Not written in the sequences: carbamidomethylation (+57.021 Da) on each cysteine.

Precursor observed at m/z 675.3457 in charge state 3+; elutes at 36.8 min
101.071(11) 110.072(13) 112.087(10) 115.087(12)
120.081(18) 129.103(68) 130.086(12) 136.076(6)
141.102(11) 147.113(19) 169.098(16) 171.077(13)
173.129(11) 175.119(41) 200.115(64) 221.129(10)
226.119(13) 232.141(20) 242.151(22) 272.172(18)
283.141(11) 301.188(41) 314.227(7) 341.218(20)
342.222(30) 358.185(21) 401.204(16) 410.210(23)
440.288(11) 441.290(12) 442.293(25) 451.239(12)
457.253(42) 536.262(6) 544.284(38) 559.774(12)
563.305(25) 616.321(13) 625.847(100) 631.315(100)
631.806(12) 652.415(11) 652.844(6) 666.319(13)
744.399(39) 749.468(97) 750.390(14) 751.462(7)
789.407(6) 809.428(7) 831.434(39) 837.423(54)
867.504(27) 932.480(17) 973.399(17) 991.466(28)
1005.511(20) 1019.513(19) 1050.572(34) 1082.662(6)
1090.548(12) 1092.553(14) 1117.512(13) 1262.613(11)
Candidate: [Carbamyl]-RPPGPTTSPASTSLSSPGQR
Reliability: 99%
Chemical formula: C83H138N28O31
Calculated monoisotopic mass: 2023.0083 Da
Error: +3.5 ppm
Matched intensity: 41%
Source protein: 1-phosphatidylinositol 4,5-bisphosphate phosphodiesterase beta-3 (PLCB3, Q01970)
Taxon: Homo sapiens
Measured neutral mass: 2023.015 Da
Peak identities: {"y6": 631.315, "b1": 200.115, "b8": 837.423, "y4": 457.253, "y1": 175.119, "y7": 744.399, "y8": 831.434, "y5": 544.284, "b8-H2O++": 410.210, "b10": 1005.511, "y10": 1019.513, "y9": 932.480, "b11": 1092.553, "b7": 750.390, "y11": 1090.548, "b4": 451.239, "b13-H2O++": 631.806, "b13-H2O": 1262.613, "Imm-Q": 101.071, "internal-PGQ": 283.141, "Imm-R-NH3": 112.087, "a8": 809.428}

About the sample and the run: Material from Homo sapiens was analysed. Sample details: material: bladder tissue; method: LC-MS/MS, Q Exactive HF. Proteins were subjected to digestion with trypsin. Ions fragmented via HCD.